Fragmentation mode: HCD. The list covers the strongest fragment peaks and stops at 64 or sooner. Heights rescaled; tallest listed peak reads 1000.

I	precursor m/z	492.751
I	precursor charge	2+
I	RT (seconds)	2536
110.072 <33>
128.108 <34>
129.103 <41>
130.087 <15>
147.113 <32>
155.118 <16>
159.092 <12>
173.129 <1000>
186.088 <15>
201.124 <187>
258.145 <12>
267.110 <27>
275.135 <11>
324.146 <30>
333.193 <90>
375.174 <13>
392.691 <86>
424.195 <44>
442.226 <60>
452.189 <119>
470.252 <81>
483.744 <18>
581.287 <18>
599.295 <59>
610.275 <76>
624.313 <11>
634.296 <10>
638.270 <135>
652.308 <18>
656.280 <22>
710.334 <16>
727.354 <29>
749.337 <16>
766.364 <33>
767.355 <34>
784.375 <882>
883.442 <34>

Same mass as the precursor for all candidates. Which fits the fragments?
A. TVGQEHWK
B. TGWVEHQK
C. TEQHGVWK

A (TVGQEHWK). b and y ions with a match: 12 for A, 4 for B and 5 for C.

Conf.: confident, 99%
Peak identities: immonium H at 110.07; y1-H2O+ at 129.10; y1-NH3+ at 130.09; y1+ at 147.11; immonium W at 159.09; a2+ at 173.13; internal-GQ at 186.09; b2+ at 201.12; b3+ at 258.15; internal-EH at 267.11; internal-HW at 324.15; y2+ at 333.19; y6++ at 392.69; y7++ at 442.23; internal-GQEH at 452.19; y3+ at 470.25; precursor-H2O++ at 483.74; y4-H2O+ at 581.29; y4+ at 599.30; a6+ at 624.31; b6-H2O+ at 634.30; b6+ at 652.31; y5-NH3+ at 710.33; y5+ at 727.35; y6-H2O+ at 766.36; y6-NH3+ at 767.36; y6+ at 784.38; y7+ at 883.44